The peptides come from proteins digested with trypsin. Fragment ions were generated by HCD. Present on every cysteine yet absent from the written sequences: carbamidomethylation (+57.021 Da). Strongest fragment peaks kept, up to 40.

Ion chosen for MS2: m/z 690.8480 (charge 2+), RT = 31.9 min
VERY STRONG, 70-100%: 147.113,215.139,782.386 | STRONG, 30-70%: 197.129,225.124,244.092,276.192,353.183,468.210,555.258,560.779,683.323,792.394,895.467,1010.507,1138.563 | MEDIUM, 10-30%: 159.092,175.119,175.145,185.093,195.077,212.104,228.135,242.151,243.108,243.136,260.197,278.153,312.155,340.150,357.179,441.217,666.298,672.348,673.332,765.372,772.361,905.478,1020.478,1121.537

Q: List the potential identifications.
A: ELQDIVQNYMK
Certainty: 0.99
Could also be: nothing close

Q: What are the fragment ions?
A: y1 +K (147.113); y2 +M (278.153); y3 +Y (441.217); y4 +N (555.258); y5 +Q (683.323); y6 +V (782.386); y7 +I (895.467); y8 +D (1010.507); y9 +Q (1138.563); b2 +EL (243.136); y5-NH3 (666.298); y6-NH3 (765.372); y9-NH3 (1121.537); y9-H2O(2+) (560.779); b2-H2O (225.124); b3-H2O (353.183); b4-H2O (468.210); a2 (215.139); int VQ (228.135); int LQ (242.151); int QN (243.108); int QD (244.092); int LQD (357.179)

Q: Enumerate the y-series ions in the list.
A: y1, y2, y3, y4, y5, y6, y7, y8 and y9.

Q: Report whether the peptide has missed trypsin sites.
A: No, none.